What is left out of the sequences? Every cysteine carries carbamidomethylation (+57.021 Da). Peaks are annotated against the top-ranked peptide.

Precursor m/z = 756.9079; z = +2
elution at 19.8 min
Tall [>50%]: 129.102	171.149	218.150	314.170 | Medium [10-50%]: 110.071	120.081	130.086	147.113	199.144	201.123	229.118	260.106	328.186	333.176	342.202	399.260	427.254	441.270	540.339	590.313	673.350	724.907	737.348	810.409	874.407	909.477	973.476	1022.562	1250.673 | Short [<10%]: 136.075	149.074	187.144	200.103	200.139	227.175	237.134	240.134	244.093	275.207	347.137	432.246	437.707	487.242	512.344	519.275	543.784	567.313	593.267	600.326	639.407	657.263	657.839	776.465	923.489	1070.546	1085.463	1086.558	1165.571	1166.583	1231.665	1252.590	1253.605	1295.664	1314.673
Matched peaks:
147.113	y1
218.150	y2
333.176	y3
432.246	y4
519.275	y5
590.313	y6
737.348	y7
874.407	y8
437.707	y8++
973.476	y9
487.242	y9++
1086.558	y10
543.784	y10++
600.326	y11++
1314.673	y12
657.839	y12++
199.144	b2
314.170	b3
427.254	b4
540.339	b5
639.407	b6
776.465	b7
1295.664	b12
129.102	y1-H2O
130.086	y1-NH3
200.139	y2-H2O
201.123	y2-NH3
673.350	y7-CH4SO
810.409	y8-CH4SO
909.477	y9-CH4SO
1022.562	y10-CH4SO
1250.673	y12-CH4SO
1231.665	b12-CH4SO
171.149	a2
399.260	a4
512.344	a5
724.907	precursor-CH4SO++
227.175	internal LI
229.118	internal DL
237.134	internal VH
328.186	internal VDL
342.202	internal DLI
441.270	internal VDLI
110.071	Imm-H
Ranking:
1. VVDLIVHM[+15.9949]ASVDAK | 99%
Share of listed intensity explained: 85%
Source protein: Glyceraldehyde-3-phosphate dehydrogenase (Cthe_0137, A3DBP9)
Protein positions: 323-336
Order not fixed by the main ion series: none

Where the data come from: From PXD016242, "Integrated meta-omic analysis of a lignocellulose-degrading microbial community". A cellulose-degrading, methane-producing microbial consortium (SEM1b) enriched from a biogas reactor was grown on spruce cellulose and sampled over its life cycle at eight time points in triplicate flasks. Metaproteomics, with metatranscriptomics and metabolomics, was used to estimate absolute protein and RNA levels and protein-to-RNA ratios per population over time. Recorded for this sample: organism: SEM1b microbial consortium (Ruminiclostridium thermocellum, Coprothermobacter proteolyticus, Methanothermobacter thermautotrophicus and others); material: cells from culture; medium: spruce cellulose medium; time: 13 h. Digestion was done with trypsin. Measured on Q Exactive (HCD).